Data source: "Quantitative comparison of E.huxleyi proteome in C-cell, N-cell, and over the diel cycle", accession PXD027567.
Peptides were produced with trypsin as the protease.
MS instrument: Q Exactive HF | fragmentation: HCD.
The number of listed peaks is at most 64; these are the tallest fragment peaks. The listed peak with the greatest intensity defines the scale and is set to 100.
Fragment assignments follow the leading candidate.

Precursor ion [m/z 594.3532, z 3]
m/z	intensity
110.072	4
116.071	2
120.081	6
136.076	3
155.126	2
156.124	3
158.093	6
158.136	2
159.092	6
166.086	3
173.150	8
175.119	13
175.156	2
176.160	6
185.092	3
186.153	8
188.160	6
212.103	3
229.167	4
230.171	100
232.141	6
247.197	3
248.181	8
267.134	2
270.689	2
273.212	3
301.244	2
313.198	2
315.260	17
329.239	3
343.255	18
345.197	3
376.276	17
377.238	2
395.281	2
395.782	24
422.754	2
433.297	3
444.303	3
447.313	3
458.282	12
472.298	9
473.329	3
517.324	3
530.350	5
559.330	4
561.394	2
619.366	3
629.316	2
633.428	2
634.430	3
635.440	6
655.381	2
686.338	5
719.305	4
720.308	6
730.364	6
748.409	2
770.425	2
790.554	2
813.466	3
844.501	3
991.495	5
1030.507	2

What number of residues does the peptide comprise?
Its length is 10 residues.

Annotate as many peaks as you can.
* 376.28 = y1 +K[TMT6plex]
* 790.55 = y3 +GK[TMT6plex]
* 395.78 = y3^2
* 517.32 = y6^2 +GAD
* 655.38 = y8^2 +FE
* 343.26 = b1 +[TMT6plex]-I
* 472.30 = b2 +E
* 619.37 = b3 +F
* 748.41 = b4 +E
* 991.50 = b7 +GAD
* 1030.51 = b8-18
* 315.26 = a1
* 444.30 = a2
* 120.08 = immonium F
* 230.17 = cleaved tag

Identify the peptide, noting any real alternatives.
[TMT6plex]-IEFEGADGK[TMT6plex]K[TMT6plex]
Probability: 0.99

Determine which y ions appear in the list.
y1, y3, y6 and y8.